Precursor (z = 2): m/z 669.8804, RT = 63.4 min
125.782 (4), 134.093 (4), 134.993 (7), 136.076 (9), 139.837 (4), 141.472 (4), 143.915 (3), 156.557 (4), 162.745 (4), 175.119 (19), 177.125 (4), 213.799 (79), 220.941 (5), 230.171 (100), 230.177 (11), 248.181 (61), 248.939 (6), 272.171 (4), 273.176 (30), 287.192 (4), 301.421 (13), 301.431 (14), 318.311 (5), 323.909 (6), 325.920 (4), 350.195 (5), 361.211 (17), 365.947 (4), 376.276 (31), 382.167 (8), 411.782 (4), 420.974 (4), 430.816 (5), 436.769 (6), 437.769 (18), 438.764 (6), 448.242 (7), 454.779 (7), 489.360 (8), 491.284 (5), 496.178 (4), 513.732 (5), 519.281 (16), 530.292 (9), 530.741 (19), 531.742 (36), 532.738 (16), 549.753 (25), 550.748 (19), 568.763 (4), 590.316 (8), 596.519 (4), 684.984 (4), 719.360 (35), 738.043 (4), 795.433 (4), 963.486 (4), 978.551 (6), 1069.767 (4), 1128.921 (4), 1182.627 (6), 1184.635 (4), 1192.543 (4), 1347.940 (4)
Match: (tmt)-MSAAEMLK(tmt) (prob. 0.99)
Bonds covered: 7 of 7; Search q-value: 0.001; From protein: NHS-like protein 1 (Nhsl1, Q8CAF4); Position in protein: 1427-1434; Species: Mus musculus; Observed mass: 1337.746 Da
Assignments: y1 = 376.276 | y2 = 489.360 | y7 = 978.551 | b1 = 361.211 | b2 = 448.242 | b3 = 519.281 | b4 = 590.316 | b5 = 719.360 | b7 = 963.486 | a3 = 491.284 | intact tag = 230.171

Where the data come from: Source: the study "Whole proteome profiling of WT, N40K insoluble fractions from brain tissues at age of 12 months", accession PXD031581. Sample: Mus musculus. Sample details: run type: fraction series; material: hippocampus; time: 12 months of age; extract: RIPA-insoluble fraction (8 M urea, 2% SDS); tmt mix: wild type and N40K transgenic; fraction: 15. Proteins were proteolysed with trypsin. Setup: Q Exactive HF, HCD.